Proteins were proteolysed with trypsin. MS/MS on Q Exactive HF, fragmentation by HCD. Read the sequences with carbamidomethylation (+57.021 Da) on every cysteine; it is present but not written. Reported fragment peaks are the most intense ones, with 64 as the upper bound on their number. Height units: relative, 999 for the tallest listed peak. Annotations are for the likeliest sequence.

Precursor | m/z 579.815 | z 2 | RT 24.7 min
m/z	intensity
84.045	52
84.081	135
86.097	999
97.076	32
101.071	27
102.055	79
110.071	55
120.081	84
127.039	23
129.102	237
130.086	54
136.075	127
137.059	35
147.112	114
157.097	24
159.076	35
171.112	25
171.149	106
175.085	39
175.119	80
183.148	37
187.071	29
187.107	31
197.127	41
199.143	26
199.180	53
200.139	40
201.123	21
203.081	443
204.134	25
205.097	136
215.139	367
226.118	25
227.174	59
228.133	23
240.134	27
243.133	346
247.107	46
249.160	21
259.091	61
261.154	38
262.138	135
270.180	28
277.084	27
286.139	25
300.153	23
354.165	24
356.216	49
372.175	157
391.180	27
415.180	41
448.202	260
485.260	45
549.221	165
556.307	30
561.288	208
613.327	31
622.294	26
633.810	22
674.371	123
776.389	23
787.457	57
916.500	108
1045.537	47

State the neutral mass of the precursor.
The expression (m/z − 1.00728) × 2 evaluates to 1157.615 Da.

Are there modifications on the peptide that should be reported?
No, none.

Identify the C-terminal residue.
Lysine [K].

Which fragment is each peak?
147.112 y1 +K, 262.138 y2 +D, 391.180 y3 +E, 448.202 y4 +G, 561.288 y5 +I, 674.371 y6 +I, 787.457 y7 +I, 916.500 y8 +E, 1045.537 y9 +E, 243.133 b2 +IE, 372.175 b3 +E, 485.260 b4 +I, 129.102 y1-H2O, 130.086 y1-NH3, 354.165 b3-H2O, 215.139 a2, 159.076 internal-GE-CO, 171.112 internal-IG, 187.071 internal-GE, 199.180 internal-II-CO, 227.174 internal-II, 259.091 internal-EE, 300.153 internal-IGE, 356.216 internal-EII, 415.180 internal-IGED, 84.045 E-H2O immonium, 84.081 K-NH3 immonium, 86.097 L/I immonium, 102.055 E immonium

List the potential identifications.
IEEIIIGEDK
Estimated confidence: 0.99